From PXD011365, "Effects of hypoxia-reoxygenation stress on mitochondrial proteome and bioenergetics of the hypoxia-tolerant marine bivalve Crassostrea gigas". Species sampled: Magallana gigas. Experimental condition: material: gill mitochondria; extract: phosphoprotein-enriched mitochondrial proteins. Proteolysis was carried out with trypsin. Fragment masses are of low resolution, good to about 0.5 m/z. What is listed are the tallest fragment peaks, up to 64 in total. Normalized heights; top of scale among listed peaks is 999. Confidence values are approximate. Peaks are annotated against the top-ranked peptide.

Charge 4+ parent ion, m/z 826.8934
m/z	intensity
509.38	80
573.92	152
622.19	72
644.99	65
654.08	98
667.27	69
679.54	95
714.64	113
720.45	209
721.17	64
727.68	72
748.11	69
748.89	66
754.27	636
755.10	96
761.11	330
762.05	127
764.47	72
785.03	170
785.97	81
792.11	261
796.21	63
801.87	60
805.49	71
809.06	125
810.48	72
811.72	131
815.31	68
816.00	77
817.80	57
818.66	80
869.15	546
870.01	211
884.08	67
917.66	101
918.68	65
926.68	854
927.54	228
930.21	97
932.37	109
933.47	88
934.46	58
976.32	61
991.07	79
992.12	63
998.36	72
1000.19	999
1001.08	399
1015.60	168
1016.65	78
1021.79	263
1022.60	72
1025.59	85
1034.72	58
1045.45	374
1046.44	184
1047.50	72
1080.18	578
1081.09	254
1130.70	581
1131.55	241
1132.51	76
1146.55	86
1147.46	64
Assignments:
- y9, 1015.60
- y12²⁺, 679.54
- y13²⁺, 761.11
- y15²⁺, 869.15
- y16²⁺, 926.68
- y17²⁺, 1000.19
- y18²⁺, 1080.18
- y18³⁺, 720.45
- y19²⁺, 1130.70
- y19³⁺, 754.27
- y26³⁺, 1021.79
- b8, 932.37
- b9, 1045.45
- b10, 1146.55
- b11²⁺, 654.08
- b13²⁺, 785.03
- y9+i, 1016.65
- b9+i, 1046.44
- b10+i, 1147.46
Candidates:
#1 LEFAHNYGITC[+57.0215]FDSEYDQVIESIVGNRK, high
Modified residues: carbamidomethylation on C11
Calculated monoisotopic mass: 3303.5506 Da
Mass error: -1.9 ppm
Explained intensity: 58%
Bond coverage: 10 of 27
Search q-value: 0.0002
Residues whose order the peaks leave open: L1-E2, F3-G8, S14-E15, D17-V19, I20-K28